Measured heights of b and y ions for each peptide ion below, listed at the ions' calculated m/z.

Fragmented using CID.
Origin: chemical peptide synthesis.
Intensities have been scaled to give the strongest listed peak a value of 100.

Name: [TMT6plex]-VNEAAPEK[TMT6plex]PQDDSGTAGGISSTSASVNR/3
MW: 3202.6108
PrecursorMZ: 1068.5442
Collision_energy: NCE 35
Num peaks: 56
329.239 6 b1
443.282 5 b2
475.262 3 y4
546.299 4 y5
568.289 1 y12^2
572.324 18 b3
633.331 6 y6
643.361 26 b4
649.379 28 b8^2
697.906 4 b9^2
714.398 31 b5
726.358 3 y16^2
734.379 6 y7
761.935 1 b10^2
783.871 2 y17^2
811.451 2 b6
819.449 91 b11^2
821.411 7 y8
876.962 100 b12^2
905.414 1 y19^2
908.443 16 y9
920.478 8 b13^2
940.494 22 b7
948.989 8 b14^2
953.940 6 y20^2
999.513 9 b15^2
1021.527 9 y10
1035.031 9 b16^2
1078.549 4 y11
1092.053 9 b18^2
1132.569 27 y21^2
1135.570 22 y12
1148.595 2 b19^2
1192.111 3 b20^2
1197.091 5 y22^2
1206.607 11 y13
1235.627 3 b21^2
1245.617 53 y23^2
1281.136 11 y24^2
1297.752 7 b8
1307.655 2 y14
1316.654 25 y25^2
1329.667 5 b23^2
1364.676 11 y15
1365.185 6 b24^2
1381.176 4 y26^2
1408.701 5 b25^2
1438.197 10 y27^2
1451.708 68 y16
1458.235 5 b26^2
1515.257 12 b27^2
1522.863 3 b10
1566.735 52 y17
1681.762 4 y18
1752.917 2 b12
1906.874 14 y20

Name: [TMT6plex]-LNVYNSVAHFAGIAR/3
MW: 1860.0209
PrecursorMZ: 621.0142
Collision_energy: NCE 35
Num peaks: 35
175.119 1 y1
208.634 4 y4^2
246.156 3 y2
343.254 5 b1
359.240 3 y3
386.217 30 y7^2
416.262 22 y4
421.735 20 y8^2
457.297 10 b2
471.269 6 y9^2
487.299 77 y5
514.785 13 y10^2
556.366 52 b3
571.807 10 y11^2
614.338 2 b9^2
634.367 100 y6
653.339 6 y12^2
687.872 39 b10^2
702.873 4 y13^2
719.429 39 b4
723.391 25 b11^2
751.901 14 b12^2
759.894 7 y14^2
771.426 83 y7
808.443 17 b13^2
833.472 19 b5
842.463 84 y8
843.962 51 b14^2
920.504 32 b6
941.532 9 y9
1019.572 21 b7
1028.564 7 y10
1090.609 52 b8
1142.607 3 y11
1305.670 1 y12

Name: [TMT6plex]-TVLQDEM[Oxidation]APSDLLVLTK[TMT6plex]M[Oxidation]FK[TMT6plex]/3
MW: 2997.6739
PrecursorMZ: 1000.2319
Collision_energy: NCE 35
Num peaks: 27
331.218 9 b1
376.276 18 y1
430.286 27 b2
523.344 18 y2
543.370 36 b3
621.388 9 y6^2
670.380 18 y3
671.429 36 b4
784.007 36 y9^2
786.456 82 b5
915.498 36 b6
933.562 64 y12^2
969.081 36 y13^2
1027.637 18 y4
1042.599 27 y14^2
1062.534 18 b7
1107.120 45 y15^2
1128.685 27 y5
1133.571 100 b8
1164.633 36 y16^2
1228.663 18 y17^2
1238.676 9 b18^2
1241.769 27 y6
1312.210 18 b19^2
1334.739 9 y19^2
1340.838 18 y7
1432.683 18 b11

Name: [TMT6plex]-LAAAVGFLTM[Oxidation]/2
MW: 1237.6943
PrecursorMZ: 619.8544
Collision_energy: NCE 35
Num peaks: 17
267.101 45 y2
343.254 1 b1
380.185 29 y3
414.291 2 b2
485.328 5 b3
527.253 7 y4
556.366 19 b4
584.275 33 y5
655.434 46 b5
683.343 16 y6
712.456 13 b6
754.380 5 y7
825.417 2 y8
859.524 57 b7
896.455 2 y9
972.608 100 b8
1073.656 43 b9

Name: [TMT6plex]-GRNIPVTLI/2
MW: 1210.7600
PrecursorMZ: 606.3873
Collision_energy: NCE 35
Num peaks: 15
245.186 4 y2
335.714 4 b4^2
384.240 8 b5^2
433.774 18 b6^2
443.293 2 b2
463.295 2 y8^2
484.298 84 b7^2
540.840 100 b8^2
542.355 15 y5
557.336 5 b3
655.439 2 y6
670.420 16 b4
866.541 19 b6
967.589 20 b7
1080.673 4 b8